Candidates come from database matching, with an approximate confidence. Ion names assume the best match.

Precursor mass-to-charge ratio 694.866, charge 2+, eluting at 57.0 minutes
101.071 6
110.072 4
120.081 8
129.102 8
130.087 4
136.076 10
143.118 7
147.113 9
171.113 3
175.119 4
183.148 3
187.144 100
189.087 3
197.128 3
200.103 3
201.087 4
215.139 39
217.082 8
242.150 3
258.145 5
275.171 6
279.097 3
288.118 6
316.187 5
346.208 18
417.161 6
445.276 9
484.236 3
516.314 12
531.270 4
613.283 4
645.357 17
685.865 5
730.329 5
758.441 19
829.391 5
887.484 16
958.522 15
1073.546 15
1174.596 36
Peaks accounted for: 101.07 [Q immonium], 129.10 [y1-H2O], 130.09 [y1-NH3], 143.12 [int(AV-CO)], 147.11 [y1], 171.11 [int(AV)], 187.14 [a2], 189.09 [int(TD-CO)], 197.13 [b2-H2O], 200.10 [int(AQ)], 201.09 [int(AE)], 215.14 [b2], 217.08 [int(TD)], 242.15 [int(AVA)], 258.15 [y2-NH3], 275.17 [y2], 288.12 [int(TDA)], 316.19 [b3], 346.21 [y3], 417.16 [int(TDAE)], 445.28 [y4], 484.24 [b5-H2O], 516.31 [y5], 613.28 [b6-H2O], 645.36 [y6], 685.87 [p-H2O²⁺], 758.44 [y7], 887.48 [y8], 958.52 [y9], 1073.55 [y10], 1174.60 [y11]
Possible sequences: {"TLTDAEIEAVAQK": "99%"}
Calculated mass: 1387.7195 Da; Explained intensity: 90%; Backbone bonds with an ion: 11 of 12; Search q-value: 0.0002; Residues whose order the peaks leave open: T1-L2

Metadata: The sample comes from Methylocystis hydrogenophila. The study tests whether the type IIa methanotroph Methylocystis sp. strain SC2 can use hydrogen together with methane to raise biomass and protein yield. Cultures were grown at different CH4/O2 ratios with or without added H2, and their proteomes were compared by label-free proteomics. The sample: strain: SC2; material: cells. The protease used was trypsin. Spectra were acquired on Q Exactive.